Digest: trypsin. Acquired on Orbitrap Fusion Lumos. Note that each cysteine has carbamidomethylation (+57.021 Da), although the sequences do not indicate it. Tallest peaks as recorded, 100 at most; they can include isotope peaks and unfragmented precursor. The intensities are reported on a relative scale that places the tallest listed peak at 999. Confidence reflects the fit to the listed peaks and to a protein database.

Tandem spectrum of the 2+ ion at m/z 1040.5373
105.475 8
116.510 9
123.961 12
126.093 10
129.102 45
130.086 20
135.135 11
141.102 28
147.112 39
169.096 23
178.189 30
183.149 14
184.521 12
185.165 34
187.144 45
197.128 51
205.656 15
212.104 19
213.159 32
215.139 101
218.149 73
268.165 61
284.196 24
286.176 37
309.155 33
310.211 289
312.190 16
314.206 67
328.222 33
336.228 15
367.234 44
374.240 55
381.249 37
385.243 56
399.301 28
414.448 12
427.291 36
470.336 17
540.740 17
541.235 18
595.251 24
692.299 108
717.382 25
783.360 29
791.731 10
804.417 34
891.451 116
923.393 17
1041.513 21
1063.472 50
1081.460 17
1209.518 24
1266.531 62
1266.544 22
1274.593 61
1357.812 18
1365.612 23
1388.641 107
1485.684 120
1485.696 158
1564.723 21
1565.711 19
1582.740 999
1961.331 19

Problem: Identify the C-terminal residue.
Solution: Lysine, K.

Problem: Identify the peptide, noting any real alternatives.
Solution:
* LTLVAPPGGPNGDSSGGTQGVAK (0.99)

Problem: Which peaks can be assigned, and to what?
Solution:
m/z 129.102: y1-H2O
m/z 130.086: y1-NH3
m/z 141.102: int AP-CO
m/z 147.112: y1
m/z 169.096: int AP
m/z 185.165: int LV-CO
m/z 187.144: a2
m/z 197.128: b2-H2O
m/z 212.104: int PN
m/z 213.159: int LV
m/z 215.139: b2
m/z 218.149: y2
m/z 268.165: int VAP
m/z 284.196: int LVA
m/z 309.155: int PPGG
m/z 310.211: b3-H2O
m/z 314.206: int TLV
m/z 328.222: b3
m/z 374.240: y4
m/z 381.249: int LVAP
m/z 385.243: int TLVA
m/z 427.291: b4
m/z 717.382: y8
m/z 783.360: y18-NH3 2+
m/z 804.417: y9
m/z 891.451: y10
m/z 1274.593: y14
m/z 1388.641: y16
m/z 1485.696: y17
m/z 1564.723: y18-H2O
m/z 1582.740: y18

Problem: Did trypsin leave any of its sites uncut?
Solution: None were missed.